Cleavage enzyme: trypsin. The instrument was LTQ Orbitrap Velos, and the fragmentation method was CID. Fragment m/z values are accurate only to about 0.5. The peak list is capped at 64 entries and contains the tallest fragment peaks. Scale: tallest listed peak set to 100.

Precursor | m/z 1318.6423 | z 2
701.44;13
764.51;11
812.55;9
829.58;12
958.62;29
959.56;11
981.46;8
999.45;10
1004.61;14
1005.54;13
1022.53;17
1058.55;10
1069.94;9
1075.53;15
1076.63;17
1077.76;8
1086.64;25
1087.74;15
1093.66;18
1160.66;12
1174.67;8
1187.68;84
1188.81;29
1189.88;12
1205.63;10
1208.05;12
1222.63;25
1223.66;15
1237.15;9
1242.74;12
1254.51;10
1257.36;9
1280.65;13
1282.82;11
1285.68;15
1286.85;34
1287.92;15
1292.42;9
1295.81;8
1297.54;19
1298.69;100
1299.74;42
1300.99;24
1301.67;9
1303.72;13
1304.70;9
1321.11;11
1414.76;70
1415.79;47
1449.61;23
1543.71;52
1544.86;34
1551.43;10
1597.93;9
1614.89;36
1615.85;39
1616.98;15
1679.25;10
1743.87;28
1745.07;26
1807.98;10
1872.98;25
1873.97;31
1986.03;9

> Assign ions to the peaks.
y7 at 701.44, b6 at 764.51, y8-NH3 at 812.55, y8 at 829.58, y9 at 958.62, y9 M+1 at 959.56, b8 at 1022.53, b9-H2O at 1075.53, b9-NH3 at 1076.63, b9-NH3 M+1 at 1077.76, y10 at 1086.64, y10 M+1 at 1087.74, b9 at 1093.66, y11 at 1187.68, y11 M+1 at 1188.81, b10-NH3 at 1205.63, b10 at 1222.63, b10 M+1 at 1223.66, y12-NH3 at 1298.69, y12-NH3 M+1 at 1299.74, b11-H2O at 1303.72, b11-H2O M+1 at 1304.70, y13 at 1414.76, y13 M+1 at 1415.79, b12 at 1449.61, y14 at 1543.71, y14 M+1 at 1544.86, y15 at 1614.89, y15 M+1 at 1615.85, y16 at 1743.87, y16 M+1 at 1745.07, b15 at 1807.98, y17 at 1872.98, y17 M+1 at 1873.97, y18 at 1986.03

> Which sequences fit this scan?
FM[Oxidation]LENLEEAEVQTQEQAIEALGK [0.99]